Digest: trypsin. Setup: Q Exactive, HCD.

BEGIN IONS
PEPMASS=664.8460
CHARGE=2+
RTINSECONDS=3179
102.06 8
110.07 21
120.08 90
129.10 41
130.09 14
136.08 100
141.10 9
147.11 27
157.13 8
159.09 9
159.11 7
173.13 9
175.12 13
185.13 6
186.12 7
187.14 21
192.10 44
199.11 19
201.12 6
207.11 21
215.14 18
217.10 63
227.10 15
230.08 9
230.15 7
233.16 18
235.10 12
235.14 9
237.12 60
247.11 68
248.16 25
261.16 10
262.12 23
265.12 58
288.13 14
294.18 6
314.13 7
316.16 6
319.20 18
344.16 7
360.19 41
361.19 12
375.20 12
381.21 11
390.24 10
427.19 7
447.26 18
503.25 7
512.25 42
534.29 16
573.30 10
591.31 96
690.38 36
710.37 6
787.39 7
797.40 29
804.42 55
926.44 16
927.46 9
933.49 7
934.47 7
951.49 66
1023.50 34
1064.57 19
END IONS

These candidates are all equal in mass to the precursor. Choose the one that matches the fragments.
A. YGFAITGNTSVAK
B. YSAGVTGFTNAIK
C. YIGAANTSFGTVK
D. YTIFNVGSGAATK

Option D: YTIFNVGSGAATK. Counting the matched b and y ions gives 1 for A, 1 for B, 1 for C and 12 for D.

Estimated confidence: confident, 99%
Peak annotations: immonium Y at 136.08, y7 at 591.31, immonium F at 120.08, b2-18 at 247.11, y10 at 951.49, a2 at 237.12, b2 at 265.12, y9 at 804.42, b3-18 at 360.19, y1-18 at 129.10, y8 at 690.38, y1 at 147.11, y2 at 248.16, int FN at 262.12, int TI-28 at 187.14, y11 at 1064.57, y3 at 319.20, int TI at 215.14, y5 at 447.26, int IF-28 at 233.16, y6 at 534.29, y1-17 at 130.09, int IFN at 375.20, y7-18 at 573.30, y4 at 390.24, int IF at 261.16, y10-17 at 934.47, y9-17 at 787.39, y10-18 at 933.49, y2-18 at 230.15